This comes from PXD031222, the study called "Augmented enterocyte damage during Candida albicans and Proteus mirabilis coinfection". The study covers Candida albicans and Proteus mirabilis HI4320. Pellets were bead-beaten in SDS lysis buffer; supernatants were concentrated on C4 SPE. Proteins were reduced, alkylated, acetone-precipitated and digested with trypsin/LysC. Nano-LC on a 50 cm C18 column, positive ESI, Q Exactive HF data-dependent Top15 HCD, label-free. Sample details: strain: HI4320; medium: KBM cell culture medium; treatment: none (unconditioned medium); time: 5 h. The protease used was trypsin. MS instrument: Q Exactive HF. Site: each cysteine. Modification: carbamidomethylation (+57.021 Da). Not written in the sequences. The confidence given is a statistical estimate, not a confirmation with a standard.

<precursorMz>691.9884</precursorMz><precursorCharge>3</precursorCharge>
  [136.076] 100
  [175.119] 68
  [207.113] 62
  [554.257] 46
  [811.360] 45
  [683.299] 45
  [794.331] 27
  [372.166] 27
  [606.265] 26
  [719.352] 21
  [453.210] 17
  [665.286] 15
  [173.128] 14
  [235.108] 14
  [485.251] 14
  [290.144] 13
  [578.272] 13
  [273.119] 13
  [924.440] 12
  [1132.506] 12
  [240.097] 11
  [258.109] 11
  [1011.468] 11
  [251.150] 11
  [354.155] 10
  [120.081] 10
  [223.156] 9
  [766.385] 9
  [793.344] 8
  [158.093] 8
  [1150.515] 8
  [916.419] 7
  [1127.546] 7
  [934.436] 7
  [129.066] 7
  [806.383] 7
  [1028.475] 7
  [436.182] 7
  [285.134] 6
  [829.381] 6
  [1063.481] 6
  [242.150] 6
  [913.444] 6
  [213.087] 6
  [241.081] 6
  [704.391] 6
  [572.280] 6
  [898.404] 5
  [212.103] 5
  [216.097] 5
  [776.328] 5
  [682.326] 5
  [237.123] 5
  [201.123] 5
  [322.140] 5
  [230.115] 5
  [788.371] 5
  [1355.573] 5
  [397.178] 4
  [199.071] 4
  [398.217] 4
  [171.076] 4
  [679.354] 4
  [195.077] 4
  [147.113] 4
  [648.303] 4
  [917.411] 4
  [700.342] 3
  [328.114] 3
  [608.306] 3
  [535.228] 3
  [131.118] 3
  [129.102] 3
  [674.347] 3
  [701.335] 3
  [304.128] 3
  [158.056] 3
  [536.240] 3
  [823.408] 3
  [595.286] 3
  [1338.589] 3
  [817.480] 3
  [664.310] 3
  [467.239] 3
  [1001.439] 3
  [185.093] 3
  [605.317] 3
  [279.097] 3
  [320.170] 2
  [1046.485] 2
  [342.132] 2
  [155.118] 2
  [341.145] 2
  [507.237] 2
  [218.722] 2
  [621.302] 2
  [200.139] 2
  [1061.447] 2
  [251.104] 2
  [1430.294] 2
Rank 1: AYSFHISQESLQETYDR
Posterior probability: 99%
Elemental formula: C91H132N24O32
Monoisotopic mass: 2072.9439 Da
Explained intensity: 80%
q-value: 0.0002
Protein match: Proline--tRNA ligase (proS, B4F249)
Protein positions: 160-176
Species: Proteus mirabilis
Peptide ends: one end was not made by the enzyme
Order taken from the database: A1-Y2, F4-H5
Peak annotations: 120.081 (F immonium), 136.076 (Y immonium), 158.093 (y1-NH3), 173.128 (internal IS-CO), 175.119 (y1), 201.123 (internal IS), 207.113 (a2), 216.097 (internal SQ), 223.156 (internal HI-CO), 230.115 (internal QE-CO), 235.108 (b2), 240.097 (internal QE-H2O), 242.150 (internal LQ), 251.104 (internal YS), 251.150 (internal HI), 258.109 (internal QE), 273.119 (y2-NH3), 279.097 (internal YD), 285.134 (internal FH), 290.144 (y2), 304.128 (b3-H2O), 322.140 (b3), 354.155 (internal SFH-H2O), 372.166 (internal SFH), 397.178 (y6-H2O(2+)), 398.217 (internal FHI), 436.182 (y3-NH3), 453.210 (y3), 485.251 (internal SFHI), 535.228 (internal YSFH), 554.257 (y4), 578.272 (a5), 606.265 (b5), 665.286 (y5-H2O), 683.299 (y5), 701.335 (b6-H2O), 719.352 (b6), 788.371 (b7-H2O), 793.344 (y6-H2O), 794.331 (y6-NH3), 806.383 (b7), 811.360 (y6), 917.411 (b8-NH3), 924.440 (y7), 934.436 (b8), 1011.468 (y8), 1063.481 (b9), 1132.506 (b10-H2O), 1150.515 (b10), 1338.589 (y11-NH3)